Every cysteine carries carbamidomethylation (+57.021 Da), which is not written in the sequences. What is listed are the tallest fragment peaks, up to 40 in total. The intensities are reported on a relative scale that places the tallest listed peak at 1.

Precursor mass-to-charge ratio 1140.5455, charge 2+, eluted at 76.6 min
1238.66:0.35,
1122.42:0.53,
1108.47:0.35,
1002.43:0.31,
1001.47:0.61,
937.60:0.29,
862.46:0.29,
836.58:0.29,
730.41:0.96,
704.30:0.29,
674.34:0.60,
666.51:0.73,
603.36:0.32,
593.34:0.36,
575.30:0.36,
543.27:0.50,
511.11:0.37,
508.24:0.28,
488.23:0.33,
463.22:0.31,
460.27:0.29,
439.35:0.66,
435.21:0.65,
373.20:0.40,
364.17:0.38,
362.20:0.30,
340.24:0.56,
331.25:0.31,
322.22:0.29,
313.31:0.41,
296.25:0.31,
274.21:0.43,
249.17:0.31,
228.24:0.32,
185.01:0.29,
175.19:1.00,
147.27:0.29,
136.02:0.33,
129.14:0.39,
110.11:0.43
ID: SAATM[+15.9949]DVQSAADDTGLPM[+15.9949]LVVR 90%
Molecular formula: C93H158N26O36S2 | Intensity explained: 34% | Cleavages seen: 7 of 21 | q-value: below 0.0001 | Precursor neutral mass: 2279.076 Da | Residues whose order the peaks leave open: S1-T4, M5-D6, V7-D13, T14-L16, P17-L19
Fragment assignments:
175.19 y1+
274.21 y2+
331.25 b4+
373.20 y3+
460.27 b5-H2O+
575.30 b6-H2O+
593.34 b6+
674.34 b7-H2O+
730.41 y6+
1001.47 y9+
1002.43 y9+ 13C

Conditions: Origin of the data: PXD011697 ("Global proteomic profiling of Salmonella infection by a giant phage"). The sample material stems from Salmonella phage SPN3US. The proteins had been digested by trypsin. The instrument used was Orbitrap Fusion Lumos. Fragments were measured at unit resolution, so match them within 0.5 m/z.